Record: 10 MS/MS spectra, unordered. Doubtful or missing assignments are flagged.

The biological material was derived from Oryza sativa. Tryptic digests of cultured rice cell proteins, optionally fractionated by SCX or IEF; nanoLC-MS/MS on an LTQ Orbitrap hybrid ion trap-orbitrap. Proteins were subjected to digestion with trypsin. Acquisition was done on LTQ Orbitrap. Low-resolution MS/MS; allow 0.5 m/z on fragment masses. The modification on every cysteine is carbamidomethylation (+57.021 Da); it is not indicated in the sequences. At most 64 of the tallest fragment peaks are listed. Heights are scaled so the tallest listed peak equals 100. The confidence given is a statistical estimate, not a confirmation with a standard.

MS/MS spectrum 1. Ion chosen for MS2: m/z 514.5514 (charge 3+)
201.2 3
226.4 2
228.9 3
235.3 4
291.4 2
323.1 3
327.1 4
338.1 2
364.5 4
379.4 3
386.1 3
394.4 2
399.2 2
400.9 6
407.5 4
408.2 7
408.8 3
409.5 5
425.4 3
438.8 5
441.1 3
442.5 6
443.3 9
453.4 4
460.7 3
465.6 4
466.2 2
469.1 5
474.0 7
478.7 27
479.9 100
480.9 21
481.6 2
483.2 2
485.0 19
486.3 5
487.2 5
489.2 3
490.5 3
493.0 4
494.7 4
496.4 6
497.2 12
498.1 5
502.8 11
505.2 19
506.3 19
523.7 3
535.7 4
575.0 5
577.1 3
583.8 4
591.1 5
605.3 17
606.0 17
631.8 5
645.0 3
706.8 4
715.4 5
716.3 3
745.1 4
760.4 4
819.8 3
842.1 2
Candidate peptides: no confident match

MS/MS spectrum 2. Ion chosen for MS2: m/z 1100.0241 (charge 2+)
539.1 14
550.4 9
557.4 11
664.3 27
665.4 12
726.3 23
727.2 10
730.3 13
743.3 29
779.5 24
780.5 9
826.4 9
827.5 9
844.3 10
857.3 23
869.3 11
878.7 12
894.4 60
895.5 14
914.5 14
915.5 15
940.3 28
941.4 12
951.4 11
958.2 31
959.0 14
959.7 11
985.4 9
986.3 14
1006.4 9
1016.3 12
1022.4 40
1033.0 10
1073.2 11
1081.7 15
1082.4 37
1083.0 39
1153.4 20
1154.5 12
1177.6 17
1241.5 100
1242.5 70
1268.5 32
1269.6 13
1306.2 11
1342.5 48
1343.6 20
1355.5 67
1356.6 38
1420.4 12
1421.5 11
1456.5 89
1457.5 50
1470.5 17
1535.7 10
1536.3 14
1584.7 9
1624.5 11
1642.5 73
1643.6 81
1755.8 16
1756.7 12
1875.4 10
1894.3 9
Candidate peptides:
* VAQWMLQTPGATSYMGCIGK (strong)
Precursor mass error: +0.6 ppm; Share of listed intensity explained: 24%; Order taken from the database: V1-Q3, W4-L6, P9-A11, T12-K20
Fragment assignments: b7 (857.3), b8-18 (940.3), y17(2+) (951.4), b8 (958.2), b8+i (959.0), y9 (1016.3), y12 (1241.5), y12+i (1242.5), y13 (1342.5), y13+i (1343.6), y14 (1470.5)

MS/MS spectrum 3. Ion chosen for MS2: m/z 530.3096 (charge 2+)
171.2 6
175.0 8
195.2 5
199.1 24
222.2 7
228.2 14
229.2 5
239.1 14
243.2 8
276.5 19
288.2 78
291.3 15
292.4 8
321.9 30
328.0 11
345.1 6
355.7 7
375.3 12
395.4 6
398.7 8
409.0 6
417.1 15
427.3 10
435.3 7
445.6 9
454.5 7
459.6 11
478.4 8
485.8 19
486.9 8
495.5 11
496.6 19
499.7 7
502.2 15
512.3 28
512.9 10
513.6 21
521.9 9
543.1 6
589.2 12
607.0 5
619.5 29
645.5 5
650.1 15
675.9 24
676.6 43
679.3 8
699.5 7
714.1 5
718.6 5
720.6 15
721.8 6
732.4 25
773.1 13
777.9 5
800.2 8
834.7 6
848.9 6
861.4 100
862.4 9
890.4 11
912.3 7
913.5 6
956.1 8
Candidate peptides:
* VVEIVEMLK (moderate)
Fragment assignments: a2 (171.2), b2 (199.1), y2-17 (243.2), b3 (328.0), y4-18 (502.2), y5 (619.5), y6 (732.4), y7 (861.4), y7+i (862.4)

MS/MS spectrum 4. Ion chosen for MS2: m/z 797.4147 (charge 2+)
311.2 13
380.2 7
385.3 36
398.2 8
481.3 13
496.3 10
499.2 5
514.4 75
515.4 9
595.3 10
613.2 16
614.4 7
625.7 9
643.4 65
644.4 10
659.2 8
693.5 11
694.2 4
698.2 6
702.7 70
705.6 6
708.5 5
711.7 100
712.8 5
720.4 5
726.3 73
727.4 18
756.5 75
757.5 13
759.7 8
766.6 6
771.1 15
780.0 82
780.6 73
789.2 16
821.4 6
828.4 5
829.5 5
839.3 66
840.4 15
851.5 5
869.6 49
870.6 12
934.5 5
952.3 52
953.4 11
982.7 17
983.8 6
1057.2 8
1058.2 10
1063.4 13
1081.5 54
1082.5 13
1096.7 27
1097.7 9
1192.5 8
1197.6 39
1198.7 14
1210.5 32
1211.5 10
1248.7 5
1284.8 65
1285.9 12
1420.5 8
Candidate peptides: no reliable match

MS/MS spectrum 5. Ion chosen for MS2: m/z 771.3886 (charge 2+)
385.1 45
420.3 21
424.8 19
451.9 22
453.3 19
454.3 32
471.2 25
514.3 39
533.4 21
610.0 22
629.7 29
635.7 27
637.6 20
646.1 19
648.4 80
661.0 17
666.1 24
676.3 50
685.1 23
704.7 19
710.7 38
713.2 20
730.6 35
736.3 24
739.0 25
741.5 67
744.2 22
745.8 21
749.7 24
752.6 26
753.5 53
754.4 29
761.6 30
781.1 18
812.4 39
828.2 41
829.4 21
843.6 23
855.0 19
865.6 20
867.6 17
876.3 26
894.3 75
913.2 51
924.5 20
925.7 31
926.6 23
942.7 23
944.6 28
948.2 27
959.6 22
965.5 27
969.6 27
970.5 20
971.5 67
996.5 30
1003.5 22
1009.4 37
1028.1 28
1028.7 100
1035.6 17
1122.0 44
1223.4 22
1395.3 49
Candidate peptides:
* [Gln->pyro-Glu]-QCLEGPILDLCLK (very strong)
Precursor mass error: -0.2 ppm; Share of listed intensity explained: 29%; Order taken from the database: Q1-C2, P6-I7, C11-K13
Fragment assignments: b3 (385.1), y3 (420.3), b4 (514.3), y4 (533.4), y11(2+) (635.7), y5 (648.4), y6 (761.6), b7 (781.1), b8-18 (876.3), b8 (894.3), y8 (971.5), b9 (1009.4), y9 (1028.7)

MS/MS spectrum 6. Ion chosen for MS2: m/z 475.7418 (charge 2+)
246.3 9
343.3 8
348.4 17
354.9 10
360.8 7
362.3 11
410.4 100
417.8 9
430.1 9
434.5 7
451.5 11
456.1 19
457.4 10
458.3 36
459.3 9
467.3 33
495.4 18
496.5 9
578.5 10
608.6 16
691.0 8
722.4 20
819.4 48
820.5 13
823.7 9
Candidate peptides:
* MPNLFSNK (strong)
Precursor mass error: -0.1 ppm; Share of listed intensity explained: 52%; Order taken from the database: S6-K8
Fragment assignments: b3 (343.3), y3 (348.4), y7(2+) (410.4), y4 (495.4), y5 (608.6), y6 (722.4), y7 (819.4), y7+i (820.5)

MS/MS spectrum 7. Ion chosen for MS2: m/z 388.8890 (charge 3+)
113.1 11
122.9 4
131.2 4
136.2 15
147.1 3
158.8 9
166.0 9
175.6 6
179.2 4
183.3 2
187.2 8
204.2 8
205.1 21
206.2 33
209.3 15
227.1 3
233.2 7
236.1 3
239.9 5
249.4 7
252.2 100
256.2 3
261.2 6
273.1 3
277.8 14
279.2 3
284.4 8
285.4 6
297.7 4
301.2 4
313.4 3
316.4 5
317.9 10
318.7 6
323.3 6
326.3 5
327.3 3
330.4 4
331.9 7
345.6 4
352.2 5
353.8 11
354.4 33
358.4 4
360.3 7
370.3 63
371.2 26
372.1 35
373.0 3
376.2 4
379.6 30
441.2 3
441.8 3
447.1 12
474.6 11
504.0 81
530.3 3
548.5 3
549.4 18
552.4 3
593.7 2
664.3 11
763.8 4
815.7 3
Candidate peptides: no confident match

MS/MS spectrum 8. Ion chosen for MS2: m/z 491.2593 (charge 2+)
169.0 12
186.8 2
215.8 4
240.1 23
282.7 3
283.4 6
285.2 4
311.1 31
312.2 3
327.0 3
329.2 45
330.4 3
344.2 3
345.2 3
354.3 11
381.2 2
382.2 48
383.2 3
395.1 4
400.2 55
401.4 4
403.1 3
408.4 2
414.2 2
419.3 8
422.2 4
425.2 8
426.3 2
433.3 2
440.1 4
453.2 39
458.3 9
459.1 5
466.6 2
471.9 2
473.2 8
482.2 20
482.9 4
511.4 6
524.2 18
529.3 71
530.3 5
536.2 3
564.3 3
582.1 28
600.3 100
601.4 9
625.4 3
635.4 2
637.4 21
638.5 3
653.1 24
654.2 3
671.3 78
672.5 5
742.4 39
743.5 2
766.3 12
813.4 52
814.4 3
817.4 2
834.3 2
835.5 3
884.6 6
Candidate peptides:
* AAPAAAQPER (very weak)
* AAAPAAQPER (very weak)
Two adjacent residues could be the other way round.
Fragment assignments (best match): b3 (240.1), b4 (311.1), a5 (354.3), b5 (382.2), b6 (453.2), p-18(2+) (482.2), y4 (529.3), y4+i (530.3), b7-17 (564.3), y5 (600.3), y5+i (601.4), y6 (671.3), y6+i (672.5), y7 (742.4), y7+i (743.5)

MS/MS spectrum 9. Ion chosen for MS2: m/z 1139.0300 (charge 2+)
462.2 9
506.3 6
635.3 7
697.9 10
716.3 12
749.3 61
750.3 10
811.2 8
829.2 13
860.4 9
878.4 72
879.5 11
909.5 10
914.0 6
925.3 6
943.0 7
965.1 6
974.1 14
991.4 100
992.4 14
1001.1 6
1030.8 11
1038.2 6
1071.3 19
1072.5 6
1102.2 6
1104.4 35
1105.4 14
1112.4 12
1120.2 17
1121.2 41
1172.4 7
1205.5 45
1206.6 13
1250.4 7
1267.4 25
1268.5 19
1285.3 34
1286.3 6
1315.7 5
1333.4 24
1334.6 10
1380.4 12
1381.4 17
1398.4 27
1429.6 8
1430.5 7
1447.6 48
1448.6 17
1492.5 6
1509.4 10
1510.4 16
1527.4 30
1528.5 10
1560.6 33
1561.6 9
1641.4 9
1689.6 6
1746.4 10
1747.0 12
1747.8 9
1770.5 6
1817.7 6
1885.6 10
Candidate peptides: unidentified

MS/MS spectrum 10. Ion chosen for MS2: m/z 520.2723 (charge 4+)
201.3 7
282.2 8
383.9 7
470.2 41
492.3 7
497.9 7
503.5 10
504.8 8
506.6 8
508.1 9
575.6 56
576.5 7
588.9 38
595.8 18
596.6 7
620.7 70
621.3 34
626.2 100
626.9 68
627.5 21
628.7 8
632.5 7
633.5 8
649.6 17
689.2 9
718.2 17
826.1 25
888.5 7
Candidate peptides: unknown